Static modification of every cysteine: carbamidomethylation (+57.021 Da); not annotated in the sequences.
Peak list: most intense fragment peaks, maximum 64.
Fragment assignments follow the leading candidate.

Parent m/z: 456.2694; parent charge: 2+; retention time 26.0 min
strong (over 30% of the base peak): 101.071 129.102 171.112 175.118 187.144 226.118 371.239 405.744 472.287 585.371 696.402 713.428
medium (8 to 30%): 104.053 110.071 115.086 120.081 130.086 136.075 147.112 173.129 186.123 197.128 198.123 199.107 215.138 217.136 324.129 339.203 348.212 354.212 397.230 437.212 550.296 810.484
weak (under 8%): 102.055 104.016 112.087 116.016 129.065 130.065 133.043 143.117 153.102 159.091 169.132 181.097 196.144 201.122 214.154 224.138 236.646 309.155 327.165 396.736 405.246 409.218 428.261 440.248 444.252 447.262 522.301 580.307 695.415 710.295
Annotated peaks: 101.071 (Imm-Q); 112.087 (Imm-R-17); 169.132 (int PV-28); 171.112 (a2); 175.118 (y1); 181.097 (b2-18); 187.144 (int LT-28); 197.128 (int PV); 198.123 (int PQ-28); 199.107 (b2); 215.138 (int LT); 226.118 (int PQ); 236.646 (y4(2+)); 309.155 (b3-18); 327.165 (b3); 339.203 (int PQL); 348.212 (y6-18(2+)); 354.212 (y3-17); 371.239 (y3); 396.736 (y7-18(2+)); 397.230 (y7-17(2+)); 405.744 (y7(2+)); 440.248 (b4); 447.262 (p-18(2+)); 472.287 (y4); 585.371 (y5); 695.415 (y6-18); 696.402 (y6-17); 713.428 (y6); 810.484 (y7)
Call: TPQLTPVR, 0.99
Precursor error: +0.7 ppm
Bond coverage: 6 of 7

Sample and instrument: Sample origin: Homo sapiens. Sample details: material: ejaculated spermatozoa. The protease here was trypsin. The method of fragmentation was HCD.